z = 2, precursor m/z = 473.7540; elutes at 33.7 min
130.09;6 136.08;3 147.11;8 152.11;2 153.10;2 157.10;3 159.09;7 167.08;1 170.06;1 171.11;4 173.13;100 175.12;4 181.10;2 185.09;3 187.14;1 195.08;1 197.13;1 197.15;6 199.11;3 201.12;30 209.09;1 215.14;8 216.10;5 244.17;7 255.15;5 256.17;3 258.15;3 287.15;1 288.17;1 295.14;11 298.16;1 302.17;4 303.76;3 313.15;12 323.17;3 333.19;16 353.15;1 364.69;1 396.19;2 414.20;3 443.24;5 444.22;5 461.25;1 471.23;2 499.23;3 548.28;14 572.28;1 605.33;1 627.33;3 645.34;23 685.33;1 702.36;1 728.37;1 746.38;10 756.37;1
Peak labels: [(147.11, "y1 +K"), (333.19, "y2 +W"), (461.25, "y3 +Q"), (548.28, "y4 +S"), (645.34, "y5 +P"), (323.17, "y5(2+)"), (746.38, "y6 +T"), (201.12, "b2 +SL"), (302.17, "b3 +T"), (130.09, "y1-17"), (443.24, "y3-18"), (444.22, "y3-17"), (627.33, "y5-18"), (728.37, "y6-18"), (364.69, "y6-18(2+)"), (173.13, "a2"), (157.10, "PS-28 internal"), (167.08, "PS-18 internal"), (171.11, "TP-28 internal"), (181.10, "TP-18 internal"), (185.09, "PS internal"), (187.14, "LT-28 internal"), (197.13, "LT-18 internal"), (199.11, "TP internal"), (215.14, "LT internal"), (216.10, "SQ internal"), (295.14, "PSQ-18 internal"), (313.15, "PSQ internal"), (414.20, "TPSQ internal"), (499.23, "PSQW internal"), (159.09, "imm W")]
Peptide call: SLTPSQWK [firm]
PTMs: none
Cleavages seen: 6 of 7
Source protein: Immmunoglobulin lambda light chain variable region (IGL, A0A0A1E6M0)
Protein positions: 204-211
Measured neutral mass: 945.493 Da

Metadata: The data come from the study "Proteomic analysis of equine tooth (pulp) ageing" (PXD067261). The biological source of the sample is Equus caballus. Label-free proteomics of horse cheek tooth dental pulp to characterise protein changes with ageing and dental disease. Teeth came from mature adult, old healthy and diseased (apical infection) horses, with old healthy teeth as age-matched controls for disease. The sample: material: dental pulp of cheek tooth; extract: guanidine hydrochloride extract. enzyme=trypsin. The data come from Q Exactive HF.